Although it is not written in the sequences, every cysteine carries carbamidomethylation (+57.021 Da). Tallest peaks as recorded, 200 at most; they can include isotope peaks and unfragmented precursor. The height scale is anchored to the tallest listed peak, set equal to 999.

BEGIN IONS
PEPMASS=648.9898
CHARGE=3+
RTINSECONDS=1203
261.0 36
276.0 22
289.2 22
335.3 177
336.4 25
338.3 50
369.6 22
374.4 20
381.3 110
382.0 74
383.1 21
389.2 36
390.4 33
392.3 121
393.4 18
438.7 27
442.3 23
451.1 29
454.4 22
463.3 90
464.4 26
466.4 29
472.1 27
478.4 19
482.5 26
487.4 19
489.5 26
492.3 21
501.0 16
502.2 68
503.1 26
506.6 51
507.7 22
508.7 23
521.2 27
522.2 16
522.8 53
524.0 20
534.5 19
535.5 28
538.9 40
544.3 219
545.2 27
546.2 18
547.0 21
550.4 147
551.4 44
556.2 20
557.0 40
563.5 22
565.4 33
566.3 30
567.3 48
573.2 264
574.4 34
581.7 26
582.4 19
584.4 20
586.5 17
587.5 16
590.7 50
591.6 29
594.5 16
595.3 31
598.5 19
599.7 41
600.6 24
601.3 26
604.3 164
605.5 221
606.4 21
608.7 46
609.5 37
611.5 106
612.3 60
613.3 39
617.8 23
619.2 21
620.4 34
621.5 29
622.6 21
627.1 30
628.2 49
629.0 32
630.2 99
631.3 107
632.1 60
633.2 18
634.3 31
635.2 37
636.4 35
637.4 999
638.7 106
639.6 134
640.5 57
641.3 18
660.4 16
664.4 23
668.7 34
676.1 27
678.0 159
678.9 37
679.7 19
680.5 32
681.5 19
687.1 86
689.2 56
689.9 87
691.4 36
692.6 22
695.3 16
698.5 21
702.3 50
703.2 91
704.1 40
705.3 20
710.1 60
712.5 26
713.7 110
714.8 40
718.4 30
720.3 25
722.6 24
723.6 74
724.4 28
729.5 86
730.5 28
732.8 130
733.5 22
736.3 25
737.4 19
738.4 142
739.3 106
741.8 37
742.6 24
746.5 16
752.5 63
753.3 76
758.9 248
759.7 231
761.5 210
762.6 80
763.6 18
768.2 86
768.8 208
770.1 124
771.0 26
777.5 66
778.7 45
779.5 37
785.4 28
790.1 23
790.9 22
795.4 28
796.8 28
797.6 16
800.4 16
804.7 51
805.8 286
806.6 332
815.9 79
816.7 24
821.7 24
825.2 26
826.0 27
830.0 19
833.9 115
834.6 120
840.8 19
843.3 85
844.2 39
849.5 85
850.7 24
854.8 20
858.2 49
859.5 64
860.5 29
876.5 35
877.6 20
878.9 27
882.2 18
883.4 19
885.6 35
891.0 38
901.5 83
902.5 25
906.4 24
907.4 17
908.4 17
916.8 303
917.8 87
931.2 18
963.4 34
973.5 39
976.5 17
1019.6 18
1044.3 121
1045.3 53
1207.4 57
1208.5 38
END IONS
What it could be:
  FLQLAGVEDAYTSSAGSTK (99%)
Elemental formula: C85H133N21O31
Calculated mass: 1943.9476 Da
Mass error: -0.0 ppm
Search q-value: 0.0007
Measured neutral mass: 1943.948 Da
Residues whose order the peaks leave open: F1-L2, L4-A5, G6-V7, T18-K19
Ion assignments:
* 335.3 = y3
* 389.2 = b3
* 392.3 = y4
* 393.4 = y4 isotope
* 463.3 = y5
* 464.4 = y5 isotope
* 544.3 = y11^2+
* 550.4 = y6
* 551.4 = y6 isotope
* 604.3 = b11^2+
* 637.4 = y7
* 678.0 = y14-18^2+
* 687.1 = y14^2+
* 729.5 = b7
* 730.5 = b7 isotope
* 738.4 = y8
* 770.1 = y16-18^2+
* 833.9 = y17-18^2+
* 843.3 = y17^2+
* 849.5 = b17^2+
* 901.5 = y9
* 902.5 = y9 isotope
* 973.5 = b9

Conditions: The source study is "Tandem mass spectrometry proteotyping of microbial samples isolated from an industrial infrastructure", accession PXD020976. The protein sample was treated with trypsin for digestion. MS used: LTQ Orbitrap. Low-resolution MS/MS; allow 0.5 m/z on fragment masses.